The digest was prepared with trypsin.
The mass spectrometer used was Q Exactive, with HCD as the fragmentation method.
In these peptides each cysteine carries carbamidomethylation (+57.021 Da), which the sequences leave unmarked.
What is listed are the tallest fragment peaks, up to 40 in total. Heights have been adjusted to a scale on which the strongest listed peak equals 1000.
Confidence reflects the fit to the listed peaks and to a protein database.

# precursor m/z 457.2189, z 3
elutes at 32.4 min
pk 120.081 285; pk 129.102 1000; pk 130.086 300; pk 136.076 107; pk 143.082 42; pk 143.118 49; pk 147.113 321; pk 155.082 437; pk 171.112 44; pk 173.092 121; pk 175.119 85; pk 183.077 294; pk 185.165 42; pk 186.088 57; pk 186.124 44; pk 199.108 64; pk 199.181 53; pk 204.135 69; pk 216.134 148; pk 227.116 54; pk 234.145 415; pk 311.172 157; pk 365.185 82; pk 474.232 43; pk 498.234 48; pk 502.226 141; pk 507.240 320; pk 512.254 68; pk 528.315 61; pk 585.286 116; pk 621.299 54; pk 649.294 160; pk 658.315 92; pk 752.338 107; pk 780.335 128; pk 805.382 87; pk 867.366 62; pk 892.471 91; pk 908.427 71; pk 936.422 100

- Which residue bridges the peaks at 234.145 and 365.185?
  Gap: 131.040 | Match: methionine (M) | Residue mass: 131.040

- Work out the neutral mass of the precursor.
  A neutral mass of 1368.635 Da follows from (m/z − 1.00728) × 3.

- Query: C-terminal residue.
  Lysine [K].

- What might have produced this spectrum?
  EAGVSREEFMSK (very strong)

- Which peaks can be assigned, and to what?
  immonium F at 120.081, y1-H2O+ at 129.102, y1-NH3+ at 130.086, y1+ at 147.113, a2+ at 173.092, b2-H2O+ at 183.077, y2-H2O+ at 216.134, y2+ at 234.145, y3+ at 365.185, y8-H2O++ at 498.234, SREE internal at 502.226, y8++ at 507.240, y4+ at 512.254, y10++ at 585.286, y7-H2O+ at 908.427

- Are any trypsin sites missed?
  1 missed: after R6.

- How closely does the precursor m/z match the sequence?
  Calculated m/z 457.2187 implies an error of +0.4 ppm.

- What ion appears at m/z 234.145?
  The signal at m/z 234.145 is annotated y2+: the last 2 residues (SK), charge 1+.